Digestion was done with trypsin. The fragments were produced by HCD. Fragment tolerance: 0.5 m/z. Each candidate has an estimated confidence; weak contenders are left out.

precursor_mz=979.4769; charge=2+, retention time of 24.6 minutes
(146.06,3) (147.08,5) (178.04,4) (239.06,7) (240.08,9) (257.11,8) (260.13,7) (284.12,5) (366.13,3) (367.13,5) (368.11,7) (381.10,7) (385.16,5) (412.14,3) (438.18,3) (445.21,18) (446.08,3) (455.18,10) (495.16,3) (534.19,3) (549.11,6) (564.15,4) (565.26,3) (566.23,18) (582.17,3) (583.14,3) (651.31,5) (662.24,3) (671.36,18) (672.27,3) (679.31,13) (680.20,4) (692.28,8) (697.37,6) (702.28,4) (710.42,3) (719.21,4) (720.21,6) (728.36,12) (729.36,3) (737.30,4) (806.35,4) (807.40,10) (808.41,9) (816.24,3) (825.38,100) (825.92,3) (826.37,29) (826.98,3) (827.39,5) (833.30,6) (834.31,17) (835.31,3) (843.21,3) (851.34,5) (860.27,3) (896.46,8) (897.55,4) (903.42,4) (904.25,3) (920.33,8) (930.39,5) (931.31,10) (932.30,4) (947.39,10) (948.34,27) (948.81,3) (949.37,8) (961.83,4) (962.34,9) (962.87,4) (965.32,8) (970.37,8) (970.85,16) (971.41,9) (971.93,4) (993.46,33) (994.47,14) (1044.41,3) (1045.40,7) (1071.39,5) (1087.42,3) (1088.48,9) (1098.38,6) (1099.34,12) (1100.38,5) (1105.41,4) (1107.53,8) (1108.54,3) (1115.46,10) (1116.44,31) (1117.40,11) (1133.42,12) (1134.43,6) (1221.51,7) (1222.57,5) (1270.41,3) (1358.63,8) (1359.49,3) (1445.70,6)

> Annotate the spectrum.
m/z 147.08: y1
m/z 239.06: b2-H2O
m/z 240.08: b2-NH3
m/z 257.11: b2
m/z 260.13: y2
m/z 367.13: b3-H2O
m/z 368.11: b3-NH3
m/z 385.16: b3
m/z 445.21: y4
m/z 446.08: y4 M+1
m/z 495.16: b4-H2O
m/z 582.17: b5-H2O
m/z 583.14: b5-NH3
m/z 671.36: y6
m/z 672.27: y6 M+1
m/z 710.42: y7-H2O
m/z 719.21: b6-H2O
m/z 720.21: b6-NH3
m/z 728.36: y7
m/z 729.36: y7 M+1
m/z 737.30: b6
m/z 807.40: y8-H2O
m/z 825.38: y8
m/z 833.30: b7-H2O
m/z 834.31: b7-NH3
m/z 835.31: b7-NH3 M+1
m/z 851.34: b7
m/z 896.46: y9
m/z 897.55: y9 M+1
m/z 947.39: b8-H2O
m/z 948.34: b8-NH3
m/z 965.32: b8
m/z 970.37: precursor-H2O²⁺
m/z 971.41: precursor-NH3²⁺
m/z 993.46: y10
m/z 994.47: y10 M+1
m/z 1044.41: b9-H2O
m/z 1045.40: b9-NH3
m/z 1105.41: a10
m/z 1107.53: y11
m/z 1108.54: y11 M+1
m/z 1115.46: b10-H2O
m/z 1116.44: b10-NH3
m/z 1117.40: b10-NH3 M+1
m/z 1133.42: b10
m/z 1134.43: b10 M+1
m/z 1221.51: y12
m/z 1222.57: y12 M+1
m/z 1270.41: b12-NH3
m/z 1358.63: y13
m/z 1359.49: y13 M+1
m/z 1445.70: y14

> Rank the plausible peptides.
* QQQQSHNNPAPGPEGQLK - confident, 99%

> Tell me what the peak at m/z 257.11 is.
The peak at m/z 257.11 is assigned to b2, which represents the first 2 residues (QQ), charge 1+.

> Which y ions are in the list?
y1, y2, y4, y6, y7, y8, y9, y10, y11, y12, y13 and y14.